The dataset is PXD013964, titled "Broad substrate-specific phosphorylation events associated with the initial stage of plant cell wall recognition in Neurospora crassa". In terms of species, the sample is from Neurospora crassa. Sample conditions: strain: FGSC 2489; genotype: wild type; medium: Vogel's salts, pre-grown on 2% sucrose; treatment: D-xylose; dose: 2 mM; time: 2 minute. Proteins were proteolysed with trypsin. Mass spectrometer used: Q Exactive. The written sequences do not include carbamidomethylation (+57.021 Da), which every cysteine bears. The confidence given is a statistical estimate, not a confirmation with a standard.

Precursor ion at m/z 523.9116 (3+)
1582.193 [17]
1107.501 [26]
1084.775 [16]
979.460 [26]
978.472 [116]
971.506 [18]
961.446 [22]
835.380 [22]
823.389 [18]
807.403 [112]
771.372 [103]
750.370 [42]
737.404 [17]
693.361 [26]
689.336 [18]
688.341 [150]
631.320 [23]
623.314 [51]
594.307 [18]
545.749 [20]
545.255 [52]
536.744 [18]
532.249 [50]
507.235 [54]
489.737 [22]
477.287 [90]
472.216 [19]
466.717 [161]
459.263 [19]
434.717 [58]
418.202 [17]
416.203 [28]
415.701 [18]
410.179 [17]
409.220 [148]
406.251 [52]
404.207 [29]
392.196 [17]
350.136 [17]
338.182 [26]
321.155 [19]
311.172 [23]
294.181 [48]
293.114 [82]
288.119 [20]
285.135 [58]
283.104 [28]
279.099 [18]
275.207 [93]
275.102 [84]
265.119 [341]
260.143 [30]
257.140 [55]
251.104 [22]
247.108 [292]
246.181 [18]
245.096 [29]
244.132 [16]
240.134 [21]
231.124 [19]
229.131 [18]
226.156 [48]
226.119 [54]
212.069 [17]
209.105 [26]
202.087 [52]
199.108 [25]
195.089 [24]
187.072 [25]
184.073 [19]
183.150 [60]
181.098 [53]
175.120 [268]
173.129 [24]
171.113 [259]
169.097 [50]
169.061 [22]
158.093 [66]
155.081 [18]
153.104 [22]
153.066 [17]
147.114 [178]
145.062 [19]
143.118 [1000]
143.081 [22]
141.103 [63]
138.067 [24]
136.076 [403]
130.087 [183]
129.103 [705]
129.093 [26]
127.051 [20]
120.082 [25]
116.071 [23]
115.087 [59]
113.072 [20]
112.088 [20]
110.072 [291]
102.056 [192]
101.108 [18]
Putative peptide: GIEYEGNGGSEAMKK (prob. 99%)
PTMs: none
Formula: C65H104N18O25S
Calculated monoisotopic mass: 1568.7141 Da
Intensity explained: 49%
Bonds covered: 10 of 14
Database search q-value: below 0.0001
Source protein: Hsc70 cochaperone (NCU10273, A7UWE4)
Residues: 206-220
Protein's organism: Neurospora crassa
Residues the ladder does not order: G1-I2, E3-Y4, G6-N7, S10-E11
Ions assigned: 147.114 = y1, 275.207 = y2, 406.251 = y3, 477.287 = y4, 693.361 = y6, 750.370 = y7, 807.403 = y8, 404.207 = y8++, 978.472 = y10, 489.737 = y10++, 1107.501 = y11, 171.113 = b2, 129.103 = y1-H2O, 130.087 = y1-NH3, 338.182 = y6-H2O++, 961.446 = y10-NH3, 545.255 = y11-H2O++, 545.749 = y11-NH3++, 153.104 = b2-H2O, 143.118 = a2, 288.119 = internal SEA, 350.136 = internal YEG, 101.108 = immonium K, 102.056 = immonium E, 136.076 = immonium Y